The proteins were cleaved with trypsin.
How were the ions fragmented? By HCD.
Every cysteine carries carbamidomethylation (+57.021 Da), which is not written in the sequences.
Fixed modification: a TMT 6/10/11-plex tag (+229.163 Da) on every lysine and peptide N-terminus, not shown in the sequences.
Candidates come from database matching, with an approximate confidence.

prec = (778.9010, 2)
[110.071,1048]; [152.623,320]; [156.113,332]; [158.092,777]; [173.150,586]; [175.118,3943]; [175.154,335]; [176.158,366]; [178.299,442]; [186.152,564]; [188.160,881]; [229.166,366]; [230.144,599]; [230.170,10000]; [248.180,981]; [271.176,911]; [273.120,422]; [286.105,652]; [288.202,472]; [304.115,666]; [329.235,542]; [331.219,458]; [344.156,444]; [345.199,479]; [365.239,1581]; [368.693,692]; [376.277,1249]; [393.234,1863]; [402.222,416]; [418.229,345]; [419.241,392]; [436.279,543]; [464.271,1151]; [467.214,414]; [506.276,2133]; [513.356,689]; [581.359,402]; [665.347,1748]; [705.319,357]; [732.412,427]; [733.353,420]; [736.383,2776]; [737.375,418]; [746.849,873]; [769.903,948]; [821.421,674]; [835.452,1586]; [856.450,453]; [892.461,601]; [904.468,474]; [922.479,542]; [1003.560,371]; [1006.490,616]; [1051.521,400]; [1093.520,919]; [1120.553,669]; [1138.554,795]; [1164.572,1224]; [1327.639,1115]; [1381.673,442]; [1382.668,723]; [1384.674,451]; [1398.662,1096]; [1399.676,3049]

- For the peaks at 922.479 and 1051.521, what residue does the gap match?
  The residue mass of glutamate (E) is 129.043, which matches the gap of 129.042.

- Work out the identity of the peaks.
  y(1) (175.118), y(2) (288.202), y(3) (419.241), y(4) (506.276), y(7) (821.421), y(8) (892.461), y(9) (1006.490), y(10) (1093.520), y(11) (1164.572), b(1) (393.234), b(2) (464.271), b(4) (665.347), b(5) (736.383), b(6) (835.452), b(7) (922.479), b(8) (1051.521), b(9) (1138.554), b(11) (1382.668), y(1)-NH3 (158.092), y(2)-NH3 (271.176), y(3)-NH3 (402.222), y(6)-NH3 (705.319), b(7)-H2O (904.468), b(9)-H2O (1120.553), a(1) (365.239), a(2) (436.279), parent-H2O^2 (769.903), int(ASN) (273.120), int(SES-H2O) (286.105), int(SES) (304.115), int(ASNA) (344.156), intact tag (230.170)

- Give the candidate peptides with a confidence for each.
  YASNAVSESMIR
Confidence: 0.99
Competing matches: none in contention

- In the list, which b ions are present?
  b1, b2, b4, b5, b6, b7, b8, b9 and b11.

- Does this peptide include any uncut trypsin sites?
  No site was missed.

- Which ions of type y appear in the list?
  y1, y2, y3, y4, y7, y8, y9, y10 and y11.